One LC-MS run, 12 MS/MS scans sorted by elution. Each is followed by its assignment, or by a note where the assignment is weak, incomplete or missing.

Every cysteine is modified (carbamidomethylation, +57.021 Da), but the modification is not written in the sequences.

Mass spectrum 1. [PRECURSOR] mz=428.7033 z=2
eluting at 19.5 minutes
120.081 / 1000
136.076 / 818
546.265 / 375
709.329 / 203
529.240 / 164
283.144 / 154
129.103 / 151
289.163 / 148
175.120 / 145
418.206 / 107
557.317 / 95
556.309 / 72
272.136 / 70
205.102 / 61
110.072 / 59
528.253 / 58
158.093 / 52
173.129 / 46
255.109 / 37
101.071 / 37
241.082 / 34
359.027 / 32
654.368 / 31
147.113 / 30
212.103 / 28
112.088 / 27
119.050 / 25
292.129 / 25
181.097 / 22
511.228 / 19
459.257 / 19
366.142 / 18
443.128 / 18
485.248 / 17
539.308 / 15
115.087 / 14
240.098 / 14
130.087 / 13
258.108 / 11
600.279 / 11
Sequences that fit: unidentified

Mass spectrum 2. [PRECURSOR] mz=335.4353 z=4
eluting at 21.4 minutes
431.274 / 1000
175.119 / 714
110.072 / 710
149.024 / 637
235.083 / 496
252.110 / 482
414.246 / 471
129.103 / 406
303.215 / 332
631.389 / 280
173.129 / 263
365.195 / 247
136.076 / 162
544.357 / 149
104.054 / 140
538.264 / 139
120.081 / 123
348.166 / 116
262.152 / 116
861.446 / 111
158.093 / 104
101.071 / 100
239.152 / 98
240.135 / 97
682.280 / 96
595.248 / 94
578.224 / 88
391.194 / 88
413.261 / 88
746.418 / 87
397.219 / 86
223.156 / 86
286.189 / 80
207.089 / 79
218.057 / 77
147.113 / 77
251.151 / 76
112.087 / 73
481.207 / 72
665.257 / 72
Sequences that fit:
1) LNHIDDSIQKR	99%
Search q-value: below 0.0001 | Order taken from the database: L1-H3
Peaks accounted for:
431.274 / 1000 [y_3]
175.119 / 714 [y_1]
110.072 / 710 [Imm-H]
149.024 / 637 [none]
235.083 / 496 [none]
252.110 / 482 [internal NH]
414.246 / 471 [y_3-NH3]
129.103 / 406 [none]
303.215 / 332 [y_2]
631.389 / 280 [y_5]
173.129 / 263 [none]
365.195 / 247 [b_3]
136.076 / 162 [none]
544.357 / 149 [y_4]
104.054 / 140 [none]
538.264 / 139 [none]
120.081 / 123 [none]
348.166 / 116 [b_3-NH3]
262.152 / 116 [none]
861.446 / 111 [y_7]
158.093 / 104 [y_1-NH3]
101.071 / 100 [Imm-Q]
239.152 / 98 [none]
240.135 / 97 [none]
682.280 / 96 [none]
595.248 / 94 [none]
578.224 / 88 [none]
391.194 / 88 [none]
413.261 / 88 [y_3-H2O]
746.418 / 87 [y_6]
397.219 / 86 [none]
223.156 / 86 [internal HI-CO]
286.189 / 80 [y_2-NH3]
207.089 / 79 [none]
218.057 / 77 [none]
147.113 / 77 [none]
251.151 / 76 [internal HI]
112.087 / 73 [Imm-R-NH3]
481.207 / 72 [internal HIDD]
665.257 / 72 [none]

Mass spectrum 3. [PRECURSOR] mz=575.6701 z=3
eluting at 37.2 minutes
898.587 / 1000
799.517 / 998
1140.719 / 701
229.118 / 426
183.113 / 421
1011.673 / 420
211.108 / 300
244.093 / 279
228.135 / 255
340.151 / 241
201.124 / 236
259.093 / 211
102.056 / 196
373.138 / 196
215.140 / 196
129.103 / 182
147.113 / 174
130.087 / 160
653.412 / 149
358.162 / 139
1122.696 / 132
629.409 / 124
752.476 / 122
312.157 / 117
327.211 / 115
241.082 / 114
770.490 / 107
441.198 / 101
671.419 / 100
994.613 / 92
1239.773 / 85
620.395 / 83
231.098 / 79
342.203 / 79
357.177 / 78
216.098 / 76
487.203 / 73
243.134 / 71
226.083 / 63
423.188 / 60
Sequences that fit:
1) LNEEVEIVGIRPTKK	99%
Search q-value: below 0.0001 | Order taken from the database: L1-N2, G9-I10, R11-K14
Peaks accounted for:
898.587 / 1000 [y_8]
799.517 / 998 [y_7]
1140.719 / 701 [y_10]
229.118 / 426 [internal EV]
183.113 / 421 [none]
1011.673 / 420 [y_9]
211.108 / 300 [b_2-NH3]
244.093 / 279 [internal NE]
228.135 / 255 [b_2]
340.151 / 241 [b_3-NH3]
201.124 / 236 [internal EV-CO]
259.093 / 211 [internal EE]
102.056 / 196 [Imm-E]
373.138 / 196 [internal NEE]
215.140 / 196 [internal EI-CO]
129.103 / 182 [y_1-H2O]
147.113 / 174 [y_1]
130.087 / 160 [y_1-NH3]
653.412 / 149 [none]
358.162 / 139 [internal EEV]
1122.696 / 132 [y_10-H2O]
629.409 / 124 [y_5]
752.476 / 122 [none]
312.157 / 117 [none]
327.211 / 115 [none]
241.082 / 114 [internal EE-H2O]
770.490 / 107 [none]
441.198 / 101 [none]
671.419 / 100 [none]
994.613 / 92 [none]
1239.773 / 85 [y_11]
620.395 / 83 [y_11(2+)]
231.098 / 79 [internal EE-CO]
342.203 / 79 [internal VEI]
357.177 / 78 [b_3]
216.098 / 76 [internal NE-CO]
487.203 / 73 [internal EEVE]
243.134 / 71 [internal EI]
226.083 / 63 [internal NE-H2O]
423.188 / 60 [none]

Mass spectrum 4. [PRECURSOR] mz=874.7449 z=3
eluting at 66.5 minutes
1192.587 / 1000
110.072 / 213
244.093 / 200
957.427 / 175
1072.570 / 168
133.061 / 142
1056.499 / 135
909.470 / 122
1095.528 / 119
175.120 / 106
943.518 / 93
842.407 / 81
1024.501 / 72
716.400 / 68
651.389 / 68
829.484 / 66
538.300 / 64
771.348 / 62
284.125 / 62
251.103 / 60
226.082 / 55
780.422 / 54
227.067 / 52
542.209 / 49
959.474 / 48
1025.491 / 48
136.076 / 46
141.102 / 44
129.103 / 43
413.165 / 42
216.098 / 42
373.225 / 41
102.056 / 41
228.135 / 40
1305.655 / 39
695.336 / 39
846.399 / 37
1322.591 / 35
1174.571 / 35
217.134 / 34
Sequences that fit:
1) DYQHNIITDTVEHVDFYEVER	85%
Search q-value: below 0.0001 | Order taken from the database: D1-I6, I7-V11, E12-H13, Y17-E20
Peaks accounted for:
1192.587 / 1000 [none]
110.072 / 213 [Imm-H]
244.093 / 200 [none]
957.427 / 175 [y_7]
1072.570 / 168 [none]
133.061 / 142 [none]
1056.499 / 135 [y_8]
909.470 / 122 [none]
1095.528 / 119 [none]
175.120 / 106 [y_1]
943.518 / 93 [none]
842.407 / 81 [y_6]
1024.501 / 72 [none]
716.400 / 68 [none]
651.389 / 68 [none]
829.484 / 66 [none]
538.300 / 64 [none]
771.348 / 62 [b_6]
284.125 / 62 [none]
251.103 / 60 [a_2]
226.082 / 55 [none]
780.422 / 54 [none]
227.067 / 52 [none]
542.209 / 49 [none]
959.474 / 48 [none]
1025.491 / 48 [none]
136.076 / 46 [Imm-Y]
141.102 / 44 [none]
129.103 / 43 [none]
413.165 / 42 [none]
216.098 / 42 [none]
373.225 / 41 [none]
102.056 / 41 [Imm-E]
228.135 / 40 [none]
1305.655 / 39 [none]
695.336 / 39 [y_5]
846.399 / 37 [none]
1322.591 / 35 [y_10]
1174.571 / 35 [none]
217.134 / 34 [none]
Another precursor seems to contribute: DQPFKTELINELPADEEISIYR, charge 3, m/z 874.11; its peaks: b_2 244.093, y_4 538.300, y_6 780.422, b_7 846.399, y_7 909.470, y_8 1024.501, b_9 1072.570, y_9 1095.528, y_10 1192.587

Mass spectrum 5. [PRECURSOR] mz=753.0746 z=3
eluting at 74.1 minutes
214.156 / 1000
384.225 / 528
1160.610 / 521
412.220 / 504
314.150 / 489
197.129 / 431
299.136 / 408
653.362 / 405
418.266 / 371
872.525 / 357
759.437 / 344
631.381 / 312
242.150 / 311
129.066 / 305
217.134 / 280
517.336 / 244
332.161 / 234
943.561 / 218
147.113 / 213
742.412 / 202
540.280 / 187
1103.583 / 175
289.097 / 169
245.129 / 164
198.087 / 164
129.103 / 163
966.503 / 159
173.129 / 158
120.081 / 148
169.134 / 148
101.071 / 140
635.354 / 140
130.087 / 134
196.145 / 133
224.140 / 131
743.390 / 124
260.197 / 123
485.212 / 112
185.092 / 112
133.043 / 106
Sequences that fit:
1) QIPSGGLPFSIGCAIQNVGTLK	99%
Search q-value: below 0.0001 | Order taken from the database: Q1-I2, P3-G6, P8-I11, G19-T20
Peaks accounted for:
214.156 / 1000 [a_2]
384.225 / 528 [none]
1160.610 / 521 [y_11]
412.220 / 504 [internal PSGGL]
314.150 / 489 [internal PFS-H2O]
197.129 / 431 [none]
299.136 / 408 [internal PSGG]
653.362 / 405 [b_7]
418.266 / 371 [y_4]
872.525 / 357 [y_8]
759.437 / 344 [y_7]
631.381 / 312 [y_6]
242.150 / 311 [b_2]
129.066 / 305 [none]
217.134 / 280 [internal PF-CO]
517.336 / 244 [y_5]
332.161 / 234 [internal PFS]
943.561 / 218 [y_9]
147.113 / 213 [y_1]
742.412 / 202 [y_7-NH3]
540.280 / 187 [b_6]
1103.583 / 175 [y_10]
289.097 / 169 [internal GCA]
245.129 / 164 [internal PF]
198.087 / 164 [none]
129.103 / 163 [y_1-H2O]
966.503 / 159 [b_10-H2O]
173.129 / 158 [none]
120.081 / 148 [Imm-F]
169.134 / 148 [none]
101.071 / 140 [a_1]
635.354 / 140 [b_7-H2O]
130.087 / 134 [y_1-NH3]
196.145 / 133 [none]
224.140 / 131 [b_2-H2O]
743.390 / 124 [none]
260.197 / 123 [y_2]
485.212 / 112 [none]
185.092 / 112 [internal PS]
133.043 / 106 [Imm-C(cam)]

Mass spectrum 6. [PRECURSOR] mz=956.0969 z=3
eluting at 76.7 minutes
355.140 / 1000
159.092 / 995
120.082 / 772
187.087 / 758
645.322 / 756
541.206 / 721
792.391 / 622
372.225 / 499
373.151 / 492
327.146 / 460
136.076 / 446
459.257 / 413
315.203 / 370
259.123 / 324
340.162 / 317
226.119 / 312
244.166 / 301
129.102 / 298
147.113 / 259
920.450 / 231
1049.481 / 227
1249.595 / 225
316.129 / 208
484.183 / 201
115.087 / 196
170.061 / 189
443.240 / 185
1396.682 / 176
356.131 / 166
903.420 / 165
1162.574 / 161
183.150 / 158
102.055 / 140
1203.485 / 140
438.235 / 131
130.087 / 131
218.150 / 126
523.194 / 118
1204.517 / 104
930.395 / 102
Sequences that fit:
1) [Gln->pyro-Glu]-QGWEGLTESPQNCFSIEQFGESGPAK	99%
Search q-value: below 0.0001 | Order taken from the database: Q1-W3, L6-C13, F14-S15, I16-E17, G20-E21
Peaks accounted for:
355.140 / 1000 [b_3]
159.092 / 995 [Imm-W]
120.082 / 772 [Imm-F]
187.087 / 758 [none]
645.322 / 756 [y_7]
541.206 / 721 [b_5]
792.391 / 622 [y_8]
372.225 / 499 [y_4]
373.151 / 492 [internal GWE]
327.146 / 460 [a_3]
136.076 / 446 [none]
459.257 / 413 [y_5]
315.203 / 370 [y_3]
259.123 / 324 [none]
340.162 / 317 [internal PQN]
226.119 / 312 [internal PQ]
244.166 / 301 [none]
129.102 / 298 [y_1-H2O]
147.113 / 259 [y_1]
920.450 / 231 [y_9]
1049.481 / 227 [none]
1249.595 / 225 [none]
316.129 / 208 [internal WE]
484.183 / 201 [b_4]
115.087 / 196 [none]
170.061 / 189 [none]
443.240 / 185 [none]
1396.682 / 176 [y_13]
356.131 / 166 [none]
903.420 / 165 [y_9-NH3]
1162.574 / 161 [y_11]
183.150 / 158 [none]
102.055 / 140 [Imm-E]
1203.485 / 140 [none]
438.235 / 131 [none]
130.087 / 131 [y_1-NH3]
218.150 / 126 [y_2]
523.194 / 118 [b_5-H2O]
1204.517 / 104 [none]
930.395 / 102 [none]

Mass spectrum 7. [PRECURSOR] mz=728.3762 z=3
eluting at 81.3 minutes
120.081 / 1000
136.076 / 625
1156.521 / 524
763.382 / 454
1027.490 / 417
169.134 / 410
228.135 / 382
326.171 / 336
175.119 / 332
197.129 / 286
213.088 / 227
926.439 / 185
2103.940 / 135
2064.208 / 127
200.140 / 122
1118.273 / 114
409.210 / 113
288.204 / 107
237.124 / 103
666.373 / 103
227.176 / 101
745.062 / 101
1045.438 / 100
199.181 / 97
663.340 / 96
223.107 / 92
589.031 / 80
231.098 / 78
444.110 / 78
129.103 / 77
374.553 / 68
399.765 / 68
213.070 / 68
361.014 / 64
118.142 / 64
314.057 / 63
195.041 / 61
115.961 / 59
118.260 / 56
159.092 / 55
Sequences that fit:
1) ETLINLFPVETYTNLMER	90%
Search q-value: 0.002 | Order taken from the database: E1-T2, L3-V9, T13-E17
Peaks accounted for:
120.081 / 1000 [Imm-F]
136.076 / 625 [Imm-Y]
1156.521 / 524 [y_9]
763.382 / 454 [y_6]
1027.490 / 417 [y_8]
169.134 / 410 [internal PV-CO]
228.135 / 382 [internal IN]
326.171 / 336 [b_3-H2O]
175.119 / 332 [y_1]
197.129 / 286 [internal PV]
213.088 / 227 [b_2-H2O]
926.439 / 185 [y_7]
2103.940 / 135 [none]
2064.208 / 127 [none]
200.140 / 122 [internal IN-CO]
1118.273 / 114 [none]
409.210 / 113 [none]
288.204 / 107 [none]
237.124 / 103 [none]
666.373 / 103 [none]
227.176 / 101 [internal LI]
745.062 / 101 [none]
1045.438 / 100 [none]
199.181 / 97 [internal LI-CO]
663.340 / 96 [none]
223.107 / 92 [none]
589.031 / 80 [none]
231.098 / 78 [b_2]
444.110 / 78 [none]
129.103 / 77 [none]
374.553 / 68 [none]
399.765 / 68 [none]
213.070 / 68 [none]
361.014 / 64 [none]
118.142 / 64 [none]
314.057 / 63 [none]
195.041 / 61 [none]
115.961 / 59 [none]
118.260 / 56 [none]
159.092 / 55 [none]

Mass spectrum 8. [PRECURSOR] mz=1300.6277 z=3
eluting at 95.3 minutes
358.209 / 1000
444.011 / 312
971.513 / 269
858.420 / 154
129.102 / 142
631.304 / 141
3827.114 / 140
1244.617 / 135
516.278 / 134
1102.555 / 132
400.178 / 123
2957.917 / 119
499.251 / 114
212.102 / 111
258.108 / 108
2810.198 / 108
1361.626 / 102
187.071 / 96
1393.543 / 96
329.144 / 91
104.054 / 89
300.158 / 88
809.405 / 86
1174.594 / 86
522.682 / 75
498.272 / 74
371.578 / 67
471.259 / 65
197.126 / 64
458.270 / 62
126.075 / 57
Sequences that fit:
1) AVDNVNTLIAEELDGMDALEQGEIDAAMLNLDGTPNK	90%
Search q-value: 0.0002 | Order taken from the database: A1-N4, N6-D25, L29-L31, G33-T34, P35-K37
Peaks accounted for:
358.209 / 1000 [y_3]
444.011 / 312 [none]
971.513 / 269 [y_9]
858.420 / 154 [none]
129.102 / 142 [y_1-H2O]
631.304 / 141 [y_6]
3827.114 / 140 [none]
1244.617 / 135 [y_12]
516.278 / 134 [y_5]
1102.555 / 132 [y_10]
400.178 / 123 [b_4]
2957.917 / 119 [none]
499.251 / 114 [b_5]
212.102 / 111 [internal PN]
258.108 / 108 [internal EQ]
2810.198 / 108 [none]
1361.626 / 102 [none]
187.071 / 96 [internal DA]
1393.543 / 96 [none]
329.144 / 91 [internal VDN]
104.054 / 89 [Imm-M]
300.158 / 88 [internal DAL]
809.405 / 86 [none]
1174.594 / 86 [none]
522.682 / 75 [none]
498.272 / 74 [y_5-H2O]
371.578 / 67 [none]
471.259 / 65 [a_5]
197.126 / 64 [none]
458.270 / 62 [none]
126.075 / 57 [none]

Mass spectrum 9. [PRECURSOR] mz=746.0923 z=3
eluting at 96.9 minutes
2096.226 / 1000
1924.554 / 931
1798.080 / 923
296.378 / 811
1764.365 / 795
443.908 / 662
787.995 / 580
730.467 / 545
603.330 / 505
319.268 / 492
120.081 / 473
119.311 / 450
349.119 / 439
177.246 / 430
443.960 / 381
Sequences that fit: unassigned

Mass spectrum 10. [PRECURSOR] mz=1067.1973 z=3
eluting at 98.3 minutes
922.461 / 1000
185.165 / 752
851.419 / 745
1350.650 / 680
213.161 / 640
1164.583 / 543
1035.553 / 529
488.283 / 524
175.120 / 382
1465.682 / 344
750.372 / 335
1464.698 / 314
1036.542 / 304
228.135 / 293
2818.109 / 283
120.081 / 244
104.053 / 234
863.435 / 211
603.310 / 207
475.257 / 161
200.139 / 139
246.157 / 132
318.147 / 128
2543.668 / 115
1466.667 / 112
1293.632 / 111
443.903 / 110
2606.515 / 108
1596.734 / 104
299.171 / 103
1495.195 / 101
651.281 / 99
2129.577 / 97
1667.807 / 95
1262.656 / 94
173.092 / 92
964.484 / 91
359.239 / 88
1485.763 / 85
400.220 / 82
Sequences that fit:
1) VIFDMTGVTALNIASAMNGEELATFDELAR	99%
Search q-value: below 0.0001 | Order taken from the database: V1-I2, F3-D4, M5-V8, A10-N12, I13-M17
Peaks accounted for:
922.461 / 1000 [y_8]
185.165 / 752 [a_2]
851.419 / 745 [y_7]
1350.650 / 680 [y_12]
213.161 / 640 [b_2]
1164.583 / 543 [y_10]
1035.553 / 529 [y_9]
488.283 / 524 [y_4]
175.120 / 382 [y_1]
1465.682 / 344 [none]
750.372 / 335 [y_6]
1464.698 / 314 [y_13]
1036.542 / 304 [none]
228.135 / 293 [internal LN]
2818.109 / 283 [none]
120.081 / 244 [Imm-F]
104.053 / 234 [Imm-M]
863.435 / 211 [b_8]
603.310 / 207 [y_5]
475.257 / 161 [b_4]
200.139 / 139 [internal LN-CO]
246.157 / 132 [y_2]
318.147 / 128 [none]
2543.668 / 115 [none]
1466.667 / 112 [none]
1293.632 / 111 [y_11]
443.903 / 110 [none]
2606.515 / 108 [none]
1596.734 / 104 [none]
299.171 / 103 [internal ALN]
1495.195 / 101 [none]
651.281 / 99 [none]
2129.577 / 97 [none]
1667.807 / 95 [none]
1262.656 / 94 [b_12]
173.092 / 92 [internal TA]
964.484 / 91 [b_9]
359.239 / 88 [y_3]
1485.763 / 85 [none]
400.220 / 82 [internal TALN]

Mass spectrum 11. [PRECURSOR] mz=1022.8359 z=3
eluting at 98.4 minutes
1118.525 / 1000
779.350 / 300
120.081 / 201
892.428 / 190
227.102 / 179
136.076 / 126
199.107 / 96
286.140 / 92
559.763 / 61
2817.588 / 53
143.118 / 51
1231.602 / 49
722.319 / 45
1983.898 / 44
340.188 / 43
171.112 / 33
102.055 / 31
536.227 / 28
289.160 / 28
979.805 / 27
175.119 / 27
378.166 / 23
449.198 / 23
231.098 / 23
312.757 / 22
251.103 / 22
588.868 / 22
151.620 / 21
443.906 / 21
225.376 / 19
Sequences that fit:
1) GLDYYTGVVFETFLTELPEIGSVCSGGR	90%
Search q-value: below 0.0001 | Order taken from the database: G1-L2, Y5-E16, P18-E19, S22-V23, C24-S25
Peaks accounted for:
1118.525 / 1000 [y_11]
779.350 / 300 [y_8]
120.081 / 201 [Imm-F]
892.428 / 190 [y_9]
227.102 / 179 [internal PE]
136.076 / 126 [Imm-Y]
199.107 / 96 [internal PE-CO]
286.140 / 92 [b_3]
559.763 / 61 [y_11(2+)]
2817.588 / 53 [none]
143.118 / 51 [a_2]
1231.602 / 49 [y_12]
722.319 / 45 [y_7]
1983.898 / 44 [none]
340.188 / 43 [internal ELP]
171.112 / 33 [b_2]
102.055 / 31 [Imm-E]
536.227 / 28 [y_5]
289.160 / 28 [y_3]
979.805 / 27 [none]
175.119 / 27 [y_1]
378.166 / 23 [internal FET]
449.198 / 23 [b_4]
231.098 / 23 [internal ET]
312.757 / 22 [none]
251.103 / 22 [none]
588.868 / 22 [none]
151.620 / 21 [none]
443.906 / 21 [none]
225.376 / 19 [none]

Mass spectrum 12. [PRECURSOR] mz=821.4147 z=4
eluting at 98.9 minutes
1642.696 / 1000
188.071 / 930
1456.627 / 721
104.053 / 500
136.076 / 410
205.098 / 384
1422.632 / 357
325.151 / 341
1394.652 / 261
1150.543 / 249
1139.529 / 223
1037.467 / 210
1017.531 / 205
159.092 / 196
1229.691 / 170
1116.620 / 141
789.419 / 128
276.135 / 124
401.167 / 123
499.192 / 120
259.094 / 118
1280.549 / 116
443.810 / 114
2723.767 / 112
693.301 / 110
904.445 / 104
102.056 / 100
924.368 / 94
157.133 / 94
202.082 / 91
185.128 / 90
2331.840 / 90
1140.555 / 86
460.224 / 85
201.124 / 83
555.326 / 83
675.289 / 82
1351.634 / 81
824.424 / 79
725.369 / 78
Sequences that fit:
1) IAEEYSLLEAMMDSLSNGVIVLDSFHTAVK	90%
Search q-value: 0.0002 | Order taken from the database: I1-A2, E3-S6, L7-V19, S24-F25, H26-K30
Peaks accounted for:
1642.696 / 1000 [none]
188.071 / 930 [none]
1456.627 / 721 [none]
104.053 / 500 [Imm-M]
136.076 / 410 [Imm-Y]
205.098 / 384 [none]
1422.632 / 357 [none]
325.151 / 341 [none]
1394.652 / 261 [none]
1150.543 / 249 [none]
1139.529 / 223 [none]
1037.467 / 210 [none]
1017.531 / 205 [y_9]
159.092 / 196 [none]
1229.691 / 170 [y_11]
1116.620 / 141 [y_10]
789.419 / 128 [y_7]
276.135 / 124 [none]
401.167 / 123 [none]
499.192 / 120 [none]
259.094 / 118 [none]
1280.549 / 116 [none]
443.810 / 114 [none]
2723.767 / 112 [none]
693.301 / 110 [b_6]
904.445 / 104 [y_8]
102.056 / 100 [Imm-E]
924.368 / 94 [none]
157.133 / 94 [a_2]
202.082 / 91 [none]
185.128 / 90 [b_2]
2331.840 / 90 [none]
1140.555 / 86 [none]
460.224 / 85 [none]
201.124 / 83 [y_4-NH3(2+)]
555.326 / 83 [y_5]
675.289 / 82 [b_6-H2O]
1351.634 / 81 [none]
824.424 / 79 [none]
725.369 / 78 [none]

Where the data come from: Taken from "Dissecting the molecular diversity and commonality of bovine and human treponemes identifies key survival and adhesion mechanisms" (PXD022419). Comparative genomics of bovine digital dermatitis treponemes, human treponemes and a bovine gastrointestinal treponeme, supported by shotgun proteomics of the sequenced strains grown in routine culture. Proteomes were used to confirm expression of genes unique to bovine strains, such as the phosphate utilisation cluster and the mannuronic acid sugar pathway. Conditions of this sample: material: cell pellet. Digestion of the proteins employed trypsin. Instrument for these spectra: Q Exactive.